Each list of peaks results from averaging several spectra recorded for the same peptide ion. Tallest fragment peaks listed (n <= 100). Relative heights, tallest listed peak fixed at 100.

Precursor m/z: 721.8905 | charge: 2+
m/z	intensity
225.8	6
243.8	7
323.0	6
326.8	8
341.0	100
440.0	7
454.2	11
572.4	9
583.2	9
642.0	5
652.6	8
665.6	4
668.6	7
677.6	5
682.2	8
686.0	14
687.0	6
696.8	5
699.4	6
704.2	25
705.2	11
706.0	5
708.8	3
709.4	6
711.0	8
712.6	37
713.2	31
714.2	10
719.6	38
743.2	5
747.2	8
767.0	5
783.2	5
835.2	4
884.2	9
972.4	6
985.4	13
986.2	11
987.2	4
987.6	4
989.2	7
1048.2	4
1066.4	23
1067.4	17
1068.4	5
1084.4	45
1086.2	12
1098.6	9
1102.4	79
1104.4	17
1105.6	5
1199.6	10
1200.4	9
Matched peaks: 341.0 y3, 1102.4 b10, 1084.4 b10-H2O, 712.6 p-H2O++, 985.4 y9, 454.2 y4, 1199.6 y11, 583.2 y5, 1200.4 y11 13C, 1098.6 y10, 682.2 y6, 440.0 b4-H2O, 989.2 b9, 972.4 b9-NH3, 323.0 y3-H2O, 783.2 y7, 743.2 b7-H2O
Interpretation: NETLTTTVEIPPK
Estimated confidence: 0.99
Lower-ranked matches: n/a
Modified residues: none | Cleavages seen: 8 of 12

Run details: Source organism: Danio rerio. Fragment ions were generated by CID. Fragment m/z values are accurate only to about 0.5.